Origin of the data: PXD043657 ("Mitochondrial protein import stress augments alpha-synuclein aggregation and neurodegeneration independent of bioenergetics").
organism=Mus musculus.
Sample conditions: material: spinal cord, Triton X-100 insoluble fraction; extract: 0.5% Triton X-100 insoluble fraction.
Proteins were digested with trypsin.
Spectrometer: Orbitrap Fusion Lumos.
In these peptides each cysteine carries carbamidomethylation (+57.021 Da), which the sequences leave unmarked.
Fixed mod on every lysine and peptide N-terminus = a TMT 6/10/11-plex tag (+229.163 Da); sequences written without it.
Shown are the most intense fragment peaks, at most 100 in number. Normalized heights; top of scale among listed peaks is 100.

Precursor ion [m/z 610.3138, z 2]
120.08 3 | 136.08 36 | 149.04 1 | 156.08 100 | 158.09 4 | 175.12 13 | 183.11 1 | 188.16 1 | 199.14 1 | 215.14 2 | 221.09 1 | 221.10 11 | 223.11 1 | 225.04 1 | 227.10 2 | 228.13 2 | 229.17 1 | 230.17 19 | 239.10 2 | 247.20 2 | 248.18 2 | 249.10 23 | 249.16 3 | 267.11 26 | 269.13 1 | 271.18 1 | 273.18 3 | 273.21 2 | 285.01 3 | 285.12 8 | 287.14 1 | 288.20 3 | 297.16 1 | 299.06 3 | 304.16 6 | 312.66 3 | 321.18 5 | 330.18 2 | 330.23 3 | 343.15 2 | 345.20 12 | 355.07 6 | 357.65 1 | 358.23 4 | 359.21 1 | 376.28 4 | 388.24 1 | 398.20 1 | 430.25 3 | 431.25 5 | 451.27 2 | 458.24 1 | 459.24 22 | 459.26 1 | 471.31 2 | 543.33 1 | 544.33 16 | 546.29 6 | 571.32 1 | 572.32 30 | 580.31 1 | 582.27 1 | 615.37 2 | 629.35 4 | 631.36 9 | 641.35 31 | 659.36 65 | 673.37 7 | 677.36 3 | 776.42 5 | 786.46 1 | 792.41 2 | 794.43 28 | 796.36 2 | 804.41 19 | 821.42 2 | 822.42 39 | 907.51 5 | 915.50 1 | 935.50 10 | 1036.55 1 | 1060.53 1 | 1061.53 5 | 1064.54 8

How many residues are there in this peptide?
Residues: 8.

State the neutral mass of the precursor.
Computed: 1218.613 Da. Method: (m/z − 1.00728) × 2.

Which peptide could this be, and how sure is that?
DNLSYIEH
Confidence: very strong
Not ruled out: none

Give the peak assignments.
m/z 136.08: imm. Y
m/z 156.08: y1
m/z 228.13: int(NL)
m/z 230.17: tag ion
m/z 267.11: y2-18
m/z 285.12: y2
m/z 345.20: b1
m/z 398.20: y3
m/z 431.25: a2
m/z 459.24: b2
m/z 544.33: a3
m/z 572.32: b3
m/z 631.36: a4
m/z 641.35: b4-18
m/z 659.36: b4
m/z 794.43: a5
m/z 804.41: b5-18
m/z 822.42: b5
m/z 907.51: a6
m/z 935.50: b6
m/z 1036.55: a7
m/z 1064.54: b7

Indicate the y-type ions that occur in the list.
y1, y2 and y3.

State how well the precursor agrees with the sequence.
Theoretical m/z 610.3115; mass error +3.8 ppm.

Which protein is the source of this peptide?
Astrocytic phosphoprotein PEA-15 (Pea15, Q62048), residues 58 to 65 (shared; other genes: 1).

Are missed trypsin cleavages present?
No missed sites.